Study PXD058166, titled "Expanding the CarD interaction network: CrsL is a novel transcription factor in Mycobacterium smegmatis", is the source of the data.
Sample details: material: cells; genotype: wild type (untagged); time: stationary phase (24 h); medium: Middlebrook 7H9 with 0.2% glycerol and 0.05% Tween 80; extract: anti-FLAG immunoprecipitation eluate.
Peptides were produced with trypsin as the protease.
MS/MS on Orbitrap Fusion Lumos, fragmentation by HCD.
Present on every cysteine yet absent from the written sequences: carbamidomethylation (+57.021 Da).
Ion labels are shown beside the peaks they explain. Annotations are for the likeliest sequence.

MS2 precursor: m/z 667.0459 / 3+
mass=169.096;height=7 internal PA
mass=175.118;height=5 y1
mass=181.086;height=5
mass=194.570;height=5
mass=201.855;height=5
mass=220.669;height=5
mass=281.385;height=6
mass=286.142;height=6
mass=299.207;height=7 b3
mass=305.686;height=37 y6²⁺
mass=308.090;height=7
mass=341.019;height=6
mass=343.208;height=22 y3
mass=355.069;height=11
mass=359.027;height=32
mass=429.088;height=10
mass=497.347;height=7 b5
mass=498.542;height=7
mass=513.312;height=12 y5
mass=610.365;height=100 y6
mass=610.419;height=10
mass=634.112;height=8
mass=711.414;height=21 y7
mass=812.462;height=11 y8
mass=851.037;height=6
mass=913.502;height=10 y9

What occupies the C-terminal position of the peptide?
Arginine, written R.

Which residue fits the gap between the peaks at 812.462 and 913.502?
The gap equals 101.040 and corresponds to threonine (T), which has a residue mass of 101.048.

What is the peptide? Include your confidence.
  AKVVVLSSNSTTTTPAVPAR	high

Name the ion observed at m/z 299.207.
Ion b3 is the peak at m/z 299.207: the first 3 residues (AKV), charge 1+.

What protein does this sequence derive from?
3-alpha-hydroxysteroid dehydrogenase (MSMEG_3704, A0QYL7), residues 126 to 145; the same sequence is also encoded elsewhere (other genes: 1).

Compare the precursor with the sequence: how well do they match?
The error is +2.5 ppm, given a calculated m/z of 667.0443.